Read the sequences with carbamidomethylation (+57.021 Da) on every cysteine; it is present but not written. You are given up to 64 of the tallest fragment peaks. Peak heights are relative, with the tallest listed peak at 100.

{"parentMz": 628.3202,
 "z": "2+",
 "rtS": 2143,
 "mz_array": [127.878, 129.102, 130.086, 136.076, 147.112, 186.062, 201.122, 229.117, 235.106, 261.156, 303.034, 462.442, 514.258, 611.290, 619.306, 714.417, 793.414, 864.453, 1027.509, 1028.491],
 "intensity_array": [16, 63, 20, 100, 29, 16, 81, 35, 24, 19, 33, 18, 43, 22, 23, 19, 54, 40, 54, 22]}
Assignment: EVYAGEKAFNK - high
PTMs: none | Calculated monoisotopic mass: 1254.6245 Da | Backbone bonds with an ion: 5 of 10 | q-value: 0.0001 | Neutral mass: 1254.626 Da | Order not shown by the fragments: E1-V2, G5-F9
Assignments: 129.102 y(1)-H2O | 130.086 y(1)-NH3 | 136.076 Imm-Y | 147.112 y(1) | 201.122 a(2) | 229.117 b(2) | 235.106 int(YA) | 261.156 y(2) | 514.258 y(9)^2 | 619.306 prec-H2O^2 | 793.414 y(7) | 864.453 y(8) | 1027.509 y(9)

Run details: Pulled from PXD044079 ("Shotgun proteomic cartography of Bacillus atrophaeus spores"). The sample analysed here came from Bacillus atrophaeus ATCC 9372. Sample details: strain: ATCC 9372; material: spores; extract: SDS-PAGE single band, trypsin digest. Protein digestion was performed with trypsin. Acquisition instrument: Q Exactive HF.